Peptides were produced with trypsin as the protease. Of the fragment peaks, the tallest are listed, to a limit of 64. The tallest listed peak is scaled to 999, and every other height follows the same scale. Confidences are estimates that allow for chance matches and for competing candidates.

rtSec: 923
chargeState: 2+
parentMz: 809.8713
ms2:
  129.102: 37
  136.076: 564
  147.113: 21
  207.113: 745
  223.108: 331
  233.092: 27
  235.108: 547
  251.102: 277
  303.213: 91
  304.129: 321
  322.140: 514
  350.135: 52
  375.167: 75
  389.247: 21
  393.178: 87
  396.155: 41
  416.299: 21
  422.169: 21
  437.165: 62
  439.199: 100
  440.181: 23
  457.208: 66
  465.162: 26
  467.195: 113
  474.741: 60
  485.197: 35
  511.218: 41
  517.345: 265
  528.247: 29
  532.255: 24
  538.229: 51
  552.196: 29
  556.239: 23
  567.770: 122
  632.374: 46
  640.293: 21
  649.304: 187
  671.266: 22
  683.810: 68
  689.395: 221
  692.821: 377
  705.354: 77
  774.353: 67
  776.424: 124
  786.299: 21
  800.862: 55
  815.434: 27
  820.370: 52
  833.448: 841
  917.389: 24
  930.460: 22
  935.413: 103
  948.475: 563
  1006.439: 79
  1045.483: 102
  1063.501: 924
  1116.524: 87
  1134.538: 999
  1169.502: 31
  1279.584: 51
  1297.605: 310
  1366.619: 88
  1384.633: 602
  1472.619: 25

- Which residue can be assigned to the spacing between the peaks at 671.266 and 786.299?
  That is a gap of 115.033, so it matches aspartate (D) (residue mass 115.027).

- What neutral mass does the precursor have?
  1617.728 Da, the result of (m/z minus 1.00728) times 2.

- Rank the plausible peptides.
  AYSYADDGSGDTIRK
Match probability: 99%

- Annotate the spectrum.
  1134.538 → y11
1063.501 → y10
833.448 → y8
207.113 → a2
1384.633 → y13
136.076 → Imm-Y
948.475 → y9
235.108 → b2
322.140 → b3
692.821 → y13++
223.108 → int(YS-CO)
304.129 → b3-H2O
1297.605 → y12
251.102 → int(YS)
517.345 → y4
689.395 → y6
649.304 → y12++
776.424 → y7
567.770 → y11++
467.195 → b4-H2O
1045.483 → y10-H2O
303.213 → y2
1366.619 → y13-H2O
1116.524 → y11-H2O
683.810 → y13-H2O++
774.353 → y14++
457.208 → a4
437.165 → int(SYAD)
474.741 → y9++
800.862 → parent-H2O++
350.135 → int(YAD)
538.229 → b5-H2O
1279.584 → y12-H2O
632.374 → y5
129.102 → y1-H2O
485.197 → b4
528.247 → a5
233.092 → int(YS-H2O)
815.434 → y8-H2O
465.162 → int(YADD)
1472.619 → b14
532.255 → y10++
556.239 → b5
671.266 → b6
930.460 → y9-H2O
147.113 → y1
786.299 → b7
640.293 → y12-H2O++
416.299 → y3

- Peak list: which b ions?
  b2, b3, b4, b5, b6, b7 and b14.